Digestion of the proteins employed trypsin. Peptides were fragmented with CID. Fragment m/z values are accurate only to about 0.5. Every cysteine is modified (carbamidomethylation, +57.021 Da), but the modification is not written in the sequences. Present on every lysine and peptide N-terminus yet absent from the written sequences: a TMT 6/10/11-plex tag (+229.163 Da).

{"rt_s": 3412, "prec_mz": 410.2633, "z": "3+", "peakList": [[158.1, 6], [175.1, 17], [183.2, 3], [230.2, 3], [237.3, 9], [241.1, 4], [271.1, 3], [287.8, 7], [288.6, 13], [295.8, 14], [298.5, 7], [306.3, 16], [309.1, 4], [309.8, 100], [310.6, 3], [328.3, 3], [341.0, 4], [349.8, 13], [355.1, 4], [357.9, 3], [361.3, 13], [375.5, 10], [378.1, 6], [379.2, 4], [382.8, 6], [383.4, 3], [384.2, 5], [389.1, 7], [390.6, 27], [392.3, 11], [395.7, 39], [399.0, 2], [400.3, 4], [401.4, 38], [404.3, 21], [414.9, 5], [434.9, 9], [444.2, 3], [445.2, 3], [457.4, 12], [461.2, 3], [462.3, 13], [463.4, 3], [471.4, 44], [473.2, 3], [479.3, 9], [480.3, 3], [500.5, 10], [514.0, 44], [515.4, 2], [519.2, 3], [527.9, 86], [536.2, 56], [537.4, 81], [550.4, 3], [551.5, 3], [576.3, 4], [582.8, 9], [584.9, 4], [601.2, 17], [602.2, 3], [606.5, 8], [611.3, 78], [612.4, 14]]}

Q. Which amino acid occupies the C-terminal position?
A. R (arginine).

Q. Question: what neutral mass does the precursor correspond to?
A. Neutral mass: 1227.768 Da; formula: (m/z − 1.00728) × 3.

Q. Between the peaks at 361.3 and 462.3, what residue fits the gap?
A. The interval measures 101.0 and matches threonine (T), residue mass 101.0.

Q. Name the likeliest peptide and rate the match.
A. MTRPLLLR
Assignment confidence: 99%
Competing matches: -

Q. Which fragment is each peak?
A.
y1 175.1
y5++ 306.3
b3++ 309.8
b1 361.3
y3 401.4
parent-H2O+++ 404.3
y7++ 434.9
b2 462.3
b2 M+1 463.4
b6++ 471.4
b7++ 527.9
b3-NH3 601.2
b3-NH3 M+1 602.2
y5 611.3
y5 M+1 612.4

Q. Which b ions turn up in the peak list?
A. b1, b2, b3, b6 and b7.

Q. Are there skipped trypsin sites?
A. Zero missed sites.

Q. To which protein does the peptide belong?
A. Copine-7 (Cpne7, Q0VE82), residues 124 to 131.